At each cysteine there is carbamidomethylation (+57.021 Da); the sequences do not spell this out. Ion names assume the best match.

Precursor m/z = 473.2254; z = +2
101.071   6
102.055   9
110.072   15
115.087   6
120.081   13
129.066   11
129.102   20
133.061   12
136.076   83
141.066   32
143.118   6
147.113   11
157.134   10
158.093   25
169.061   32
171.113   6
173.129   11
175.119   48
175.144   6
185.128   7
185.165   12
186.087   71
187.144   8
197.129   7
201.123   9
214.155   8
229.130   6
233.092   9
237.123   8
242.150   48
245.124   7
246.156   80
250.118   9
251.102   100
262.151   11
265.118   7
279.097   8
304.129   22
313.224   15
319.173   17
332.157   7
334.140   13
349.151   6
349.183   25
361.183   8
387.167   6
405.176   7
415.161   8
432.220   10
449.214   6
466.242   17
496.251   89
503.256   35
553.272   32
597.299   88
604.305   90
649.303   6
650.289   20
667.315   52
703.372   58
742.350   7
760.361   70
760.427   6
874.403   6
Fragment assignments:
175.12: y_1
262.15: y_2
349.18: y_3
496.25: y_4
597.30: y_5
760.36: y_6
874.40: y_7
186.09: b_2
349.15: b_3
245.12: y_2-NH3
332.16: y_3-NH3
742.35: y_6-H2O
169.06: b_2-NH3
158.09: a_2
120.08: immonium F
136.08: immonium Y
Putative IDs:
* ANYTFSSR (secure)
Elemental formula: C41H60N12O14
Monoisotopic mass: 944.4352 Da
Error: +1.1 ppm
Backbone bonds with an ion: 7 of 7
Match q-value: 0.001
Species: Mycobacterium tuberculosis
Residues whose order the peaks leave open: none
Another precursor seems to contribute: AGIVTAADAR (2+), giving b_2 129.07, b_3 242.15, y_2 246.16, y_3 361.18, y_4 432.22, y_5 503.26, y_6 604.31, y_7 703.37

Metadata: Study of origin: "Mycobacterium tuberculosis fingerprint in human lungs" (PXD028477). Species in the dataset: Homo sapiens and Mycobacterium tuberculosis H37Rv. For digestion, trypsin was used. The mass spectrometer was Q Exactive HF-X.